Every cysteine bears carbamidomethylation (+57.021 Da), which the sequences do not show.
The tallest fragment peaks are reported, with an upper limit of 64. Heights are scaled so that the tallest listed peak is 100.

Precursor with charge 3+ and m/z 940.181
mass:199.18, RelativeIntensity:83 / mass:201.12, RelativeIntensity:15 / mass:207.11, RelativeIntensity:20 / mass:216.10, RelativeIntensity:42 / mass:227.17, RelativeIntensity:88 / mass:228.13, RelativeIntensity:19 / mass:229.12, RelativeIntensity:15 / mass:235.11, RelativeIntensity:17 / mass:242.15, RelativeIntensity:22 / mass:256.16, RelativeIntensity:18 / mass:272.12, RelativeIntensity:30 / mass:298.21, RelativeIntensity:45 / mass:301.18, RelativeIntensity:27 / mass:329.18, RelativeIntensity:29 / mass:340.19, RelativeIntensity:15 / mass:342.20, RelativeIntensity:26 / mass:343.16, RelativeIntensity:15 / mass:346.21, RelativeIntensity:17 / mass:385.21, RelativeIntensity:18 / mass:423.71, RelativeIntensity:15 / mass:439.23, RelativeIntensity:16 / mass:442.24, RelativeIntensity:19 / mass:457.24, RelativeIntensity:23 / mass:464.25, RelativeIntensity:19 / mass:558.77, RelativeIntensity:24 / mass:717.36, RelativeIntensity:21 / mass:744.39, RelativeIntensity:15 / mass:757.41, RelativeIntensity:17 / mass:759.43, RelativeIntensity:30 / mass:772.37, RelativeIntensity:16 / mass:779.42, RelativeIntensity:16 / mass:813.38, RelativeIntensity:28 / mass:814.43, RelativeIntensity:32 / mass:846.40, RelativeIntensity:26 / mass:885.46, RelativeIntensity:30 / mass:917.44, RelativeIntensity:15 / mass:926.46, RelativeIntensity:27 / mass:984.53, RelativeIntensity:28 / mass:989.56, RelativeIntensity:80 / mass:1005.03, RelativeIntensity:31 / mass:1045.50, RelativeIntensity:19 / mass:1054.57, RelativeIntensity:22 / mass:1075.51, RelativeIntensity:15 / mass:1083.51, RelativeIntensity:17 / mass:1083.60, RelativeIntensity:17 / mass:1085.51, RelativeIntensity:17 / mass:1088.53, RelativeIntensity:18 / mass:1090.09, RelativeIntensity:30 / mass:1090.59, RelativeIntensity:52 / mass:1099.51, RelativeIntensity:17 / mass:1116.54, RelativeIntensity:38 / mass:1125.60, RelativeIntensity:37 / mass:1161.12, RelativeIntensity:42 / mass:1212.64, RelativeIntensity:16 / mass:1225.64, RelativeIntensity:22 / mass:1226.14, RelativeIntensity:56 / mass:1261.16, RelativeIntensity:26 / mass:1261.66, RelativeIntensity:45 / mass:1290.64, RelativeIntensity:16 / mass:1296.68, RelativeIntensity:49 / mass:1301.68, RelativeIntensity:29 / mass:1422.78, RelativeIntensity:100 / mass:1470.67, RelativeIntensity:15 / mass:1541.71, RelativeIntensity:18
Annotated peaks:
  779.42 y7
  989.56 y9
  759.43 y14^2
  1005.03 y18^2
  1054.57 y19^2
  1090.09 y20^2
  1125.60 y21^2
  1161.12 y22^2
  1225.64 y23^2
  1261.16 y24^2
  1296.68 y25^2
  227.17 b2
  298.21 b3
  1301.68 b13
  199.18 a2
  228.13 internal AVG
  242.15 internal AAV
  256.16 internal LAA
  272.12 internal AAE
  343.16 internal AAEA
  385.21 internal LAAE
  1090.59 y20^2+i
  1226.14 y23^2+i
  1261.66 y24^2+i
Putative peptide: LLAAEAAAVGYRDPTTTKPLSVFEAVK - 90%
Modified residues: none
Chemical formula: C128H208N32O39
Monoisotopic mass: 2817.5276 Da
Backbone bonds with an ion: 11 of 26
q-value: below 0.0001
Source protein: Desmoplakin b (LOC115591463, A0A671W225)
Neutral mass: 2817.521 Da
Probable co-eluting peptide: RAVDFQEAQAYADDNSLLFMETSAK [z=3] - b4 442.24, b6 717.36, y7 813.38, b7 846.40, b8 917.44, y8 926.46, b9 1045.50, b10 1116.54, y13 1470.67, y14 1541.71

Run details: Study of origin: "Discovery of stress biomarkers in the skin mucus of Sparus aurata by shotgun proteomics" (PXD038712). Sample origin: Sparus aurata. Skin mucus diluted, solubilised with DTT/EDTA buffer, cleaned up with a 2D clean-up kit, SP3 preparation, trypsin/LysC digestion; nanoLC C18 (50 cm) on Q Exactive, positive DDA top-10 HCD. Protease: trypsin. Mass spectrometer: Q Exactive.